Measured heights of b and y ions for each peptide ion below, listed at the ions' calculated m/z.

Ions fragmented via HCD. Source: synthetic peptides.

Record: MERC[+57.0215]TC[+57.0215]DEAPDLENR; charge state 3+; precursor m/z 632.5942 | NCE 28
175.119 20 y1
261.090 30 b2
289.162 60 y2
372.188 719 y6++
407.706 60 y7++
417.191 20 b3
418.204 50 y3
419.654 20 b6++
477.167 190 b7++
531.289 190 y4
541.689 170 b8++
577.207 100 b9++
646.315 180 y5
678.270 50 b5
743.368 999 y6
814.405 130 y7
818.346 20 y13++
838.300 60 b6
882.867 20 y14++
943.448 30 y8
953.327 100 b7
1058.475 30 y9
1082.370 140 b8
1153.407 230 b9

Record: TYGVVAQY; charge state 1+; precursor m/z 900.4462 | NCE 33
182.081 20 y1
265.118 420 b2
310.140 180 y2
322.140 999 b3
381.177 90 y3
421.208 599 b4
480.245 40 y4
520.277 140 b5
591.314 60 b6
719.372 20 b7

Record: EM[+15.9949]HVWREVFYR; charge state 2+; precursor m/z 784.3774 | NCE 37
175.119 999 y1
338.182 140 y2
350.150 989 b5++
414.144 70 b3
485.251 170 y3
513.213 40 b4
528.275 90 y7++
577.809 80 y8++
584.319 330 y4
646.338 320 y9++
713.362 280 y5
1055.542 50 y7

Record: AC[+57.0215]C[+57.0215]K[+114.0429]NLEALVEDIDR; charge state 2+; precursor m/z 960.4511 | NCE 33
175.119 829 y1
232.075 180 b2
290.146 120 y2
392.106 100 b3
403.230 390 y3
518.257 280 y4
634.244 120 b4
647.299 440 y5
746.368 559 y6
748.286 90 b5
844.917 100 y13++
859.452 589 y7
930.489 879 y8
1059.532 999 y9
1172.616 529 y10
1286.659 789 y11
1528.797 120 y12

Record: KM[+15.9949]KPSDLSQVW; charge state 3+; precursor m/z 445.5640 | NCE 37
205.097 999 y1
276.138 170 b2
304.166 60 y2
352.176 110 b6++
404.233 100 b3
408.718 140 b7++
452.234 100 b8++
516.263 60 b9++
588.317 40 b5
703.344 130 b6
816.428 50 b7
903.460 60 b8
1031.519 60 b9

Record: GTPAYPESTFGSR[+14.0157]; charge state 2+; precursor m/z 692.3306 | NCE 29
159.076 10 b2
189.135 10 y1
256.129 20 b3
327.166 100 b4
447.719 80 y8++
480.257 10 y4
490.230 90 b5
529.251 140 y9++
581.304 10 y5
613.296 360 y11++
668.336 50 y6
797.379 30 y7
894.432 999 y8
1057.495 150 y9
1128.532 50 y10
1225.585 30 y11

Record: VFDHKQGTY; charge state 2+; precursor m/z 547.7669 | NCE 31
182.081 420 y1
247.144 280 b2
283.129 170 y2
340.150 20 y3
362.171 120 b3
367.185 430 y6++
378.195 20 b6++
406.706 40 b7++
424.698 609 y7++
457.230 250 b8++
468.209 50 y4
498.233 999 y8++
499.230 90 b4
596.304 270 y5
627.325 70 b5
733.363 230 y6
755.383 60 b6
812.405 50 b7
848.390 370 y7
913.453 30 b8
995.458 90 y8

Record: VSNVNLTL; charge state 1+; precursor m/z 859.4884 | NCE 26
233.150 90 y2
301.151 360 b3
346.234 50 y3
400.219 90 b4
460.277 170 y4
514.262 430 b5
559.345 50 y5
627.346 999 b6
728.394 559 b7